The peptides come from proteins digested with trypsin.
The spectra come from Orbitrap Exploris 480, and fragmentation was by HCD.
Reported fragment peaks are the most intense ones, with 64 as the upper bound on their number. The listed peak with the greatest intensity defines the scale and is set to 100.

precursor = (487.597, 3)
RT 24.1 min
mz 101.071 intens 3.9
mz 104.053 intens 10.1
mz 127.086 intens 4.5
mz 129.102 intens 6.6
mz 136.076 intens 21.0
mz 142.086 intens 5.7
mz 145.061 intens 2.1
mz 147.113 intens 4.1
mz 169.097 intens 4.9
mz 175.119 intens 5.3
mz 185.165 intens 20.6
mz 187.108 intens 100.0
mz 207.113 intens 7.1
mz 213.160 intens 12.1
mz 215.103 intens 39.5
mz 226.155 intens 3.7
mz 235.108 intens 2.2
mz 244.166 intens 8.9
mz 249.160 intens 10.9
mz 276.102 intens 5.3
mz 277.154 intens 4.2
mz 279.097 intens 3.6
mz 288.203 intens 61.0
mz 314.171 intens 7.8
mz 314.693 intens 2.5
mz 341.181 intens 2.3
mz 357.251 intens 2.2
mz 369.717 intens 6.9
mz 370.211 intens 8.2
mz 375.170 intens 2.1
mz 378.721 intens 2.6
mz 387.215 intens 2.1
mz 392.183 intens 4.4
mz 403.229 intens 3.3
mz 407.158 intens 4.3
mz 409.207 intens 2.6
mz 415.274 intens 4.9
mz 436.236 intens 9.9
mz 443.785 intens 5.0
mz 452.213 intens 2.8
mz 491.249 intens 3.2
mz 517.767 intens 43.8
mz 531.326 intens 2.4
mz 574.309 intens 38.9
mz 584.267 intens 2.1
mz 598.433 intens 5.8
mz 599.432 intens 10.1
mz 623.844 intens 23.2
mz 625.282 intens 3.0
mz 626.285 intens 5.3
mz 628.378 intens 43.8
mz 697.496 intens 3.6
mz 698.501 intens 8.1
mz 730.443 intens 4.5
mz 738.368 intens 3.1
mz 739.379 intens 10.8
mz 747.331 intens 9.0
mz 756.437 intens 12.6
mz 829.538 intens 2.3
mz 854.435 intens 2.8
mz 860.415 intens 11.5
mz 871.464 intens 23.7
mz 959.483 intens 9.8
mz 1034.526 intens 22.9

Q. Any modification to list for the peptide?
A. No modifications to list.

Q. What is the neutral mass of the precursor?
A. By the relation M = (m/z − 1.00728) × 3, M is 1459.769 Da.

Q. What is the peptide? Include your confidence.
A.
#1 DVVLYDQPKDLR [99%]

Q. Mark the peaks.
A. 101.071 [immonium Q]; 136.076 [immonium Y]; 175.119 [y(1)]; 185.165 [internal VL-CO]; 187.108 [a(2)]; 213.160 [internal VL]; 215.103 [b(2)]; 226.155 [internal PK]; 249.160 [internal LY-CO]; 277.154 [internal LY]; 279.097 [internal YD]; 288.203 [y(2)]; 314.171 [b(3)]; 314.693 [y(5)++]; 341.181 [internal PKD]; 369.717 [y(6)-H2O++]; 370.211 [y(6)-NH3++]; 378.721 [y(6)++]; 392.183 [internal LYD]; 403.229 [y(3)]; 407.158 [internal YDQ]; 436.236 [y(7)++]; 491.249 [internal VLYD]; 517.767 [y(8)++]; 531.326 [y(4)]; 574.309 [y(9)++]; 623.844 [y(10)++]; 628.378 [y(5)]; 756.437 [y(6)]; 854.435 [y(7)-NH3]; 871.464 [y(7)]; 1034.526 [y(8)]
Looks chimeric with: SGMVLKLPK [z=2] - 145.061 [b(2)]; 147.113 [y(1)]; 244.166 [y(2)]; 276.102 [b(3)]; 357.251 [y(3)]; 375.170 [b(4)]; 598.433 [y(5)]; 697.496 [y(6)]